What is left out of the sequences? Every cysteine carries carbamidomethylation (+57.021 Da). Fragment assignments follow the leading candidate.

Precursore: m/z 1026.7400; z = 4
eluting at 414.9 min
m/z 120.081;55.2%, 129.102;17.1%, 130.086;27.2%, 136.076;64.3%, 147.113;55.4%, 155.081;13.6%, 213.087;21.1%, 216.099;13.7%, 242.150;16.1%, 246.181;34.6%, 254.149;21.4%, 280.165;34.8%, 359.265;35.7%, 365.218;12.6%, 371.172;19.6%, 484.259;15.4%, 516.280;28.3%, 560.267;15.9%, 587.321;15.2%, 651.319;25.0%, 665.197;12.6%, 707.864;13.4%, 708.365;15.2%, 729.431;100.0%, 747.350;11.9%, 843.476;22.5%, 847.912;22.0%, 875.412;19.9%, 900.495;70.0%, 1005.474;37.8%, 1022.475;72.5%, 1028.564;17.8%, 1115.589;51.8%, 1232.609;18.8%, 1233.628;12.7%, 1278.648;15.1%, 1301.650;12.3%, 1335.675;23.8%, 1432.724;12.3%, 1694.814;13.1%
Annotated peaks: y1 +K (147.113), y2 +V (246.181), y3 +L (359.265), y6 +PCI (729.431), y6++ (365.218), y7 +N (843.476), y8 +G (900.495), y9 +Q (1028.564), y10 +S (1115.589), y11 +Y (1278.648), y12 +G (1335.675), y15 +PDF (1694.814), y15++ (847.912), b2 +GP (155.081), b3 +V (254.149), b5 +YV (516.280), b6 +A (587.321), b7 +C (747.350), b8 +Q (875.412), b9 +F (1022.475), b11 +PI (1232.609), b13 +SL (1432.724), y1-H2O (129.102), y1-NH3 (130.086), b12-H2O (1301.650), internal DP (213.087), internal SQ (216.099), internal LQ (242.150), internal PCI (371.172), internal PCIL (484.259), imm(F) (120.081), imm(Y) (136.076)
Peptide matches: {"GPVYVACQFPISLLQACSGMNDPDFGYSQGNPCILVK selected as M+1": "85%", "another sequence or form": "15%"}
Chemical formula: C181H276N46O55S4
Theoretical neutral mass: 4101.9097 Da
Share of listed intensity explained: 85%
Backbone bonds with an ion: 20 of 36
Protein match: Sodium/potassium-transporting ATPase subunit beta-3 (ATP1B3, P54709)
Position in protein: 138-174

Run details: The sample originates from Homo sapiens. Sample conditions: material: ejaculated spermatozoa. Protease used: trypsin. Fragmentation was done with HCD.